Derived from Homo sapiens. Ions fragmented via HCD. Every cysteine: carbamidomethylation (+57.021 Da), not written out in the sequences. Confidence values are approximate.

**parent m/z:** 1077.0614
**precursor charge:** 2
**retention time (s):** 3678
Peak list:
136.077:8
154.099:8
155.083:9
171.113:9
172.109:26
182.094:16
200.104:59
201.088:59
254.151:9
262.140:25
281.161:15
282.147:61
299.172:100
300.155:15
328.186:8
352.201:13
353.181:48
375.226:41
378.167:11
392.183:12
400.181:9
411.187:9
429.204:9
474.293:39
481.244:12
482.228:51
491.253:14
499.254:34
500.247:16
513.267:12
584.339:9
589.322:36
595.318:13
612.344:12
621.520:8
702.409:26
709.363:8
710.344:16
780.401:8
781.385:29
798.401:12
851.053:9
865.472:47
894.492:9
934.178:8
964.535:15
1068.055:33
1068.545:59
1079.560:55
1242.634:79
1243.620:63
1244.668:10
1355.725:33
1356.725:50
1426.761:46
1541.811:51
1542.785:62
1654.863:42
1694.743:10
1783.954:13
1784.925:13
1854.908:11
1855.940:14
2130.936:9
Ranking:
1. QAVAEIDALYDVYLDVIDK (99%)
Modified residues: none; Bond coverage: 15 of 18; Organism: Homo sapiens; Residues the ladder does not order: Q1-A2, A4-E5, D18-K19
Fragment annotation:
immonium Y	136.077
internal-AV	171.113
a2	172.109
b2-H2O	182.094
b2	200.104
internal-AE	201.088
y2	262.140
b3-H2O	281.161
b3-NH3	282.147
b3	299.172
internal-VAE	300.155
internal-LDV	328.186
b4-H2O	352.201
b4-NH3	353.181
y3	375.226
internal-YDV	378.167
internal-LYD	392.183
internal-AEID	429.204
y4	474.293
b5-H2O	481.244
b5-NH3	482.228
internal-LYDV	491.253
b5	499.254
a6	584.339
y5	589.322
b6-NH3	595.318
b6	612.344
y6	702.409
b7-H2O	709.363
b7-NH3	710.344
b8-H2O	780.401
b8-NH3	781.385
b8	798.401
y7	865.472
y8	964.535
prec-H2O++	1068.055
prec-NH3++	1068.545
y9	1079.560
y10	1242.634
y11	1355.725
y11 iso1	1356.725
y12	1426.761
y14	1654.863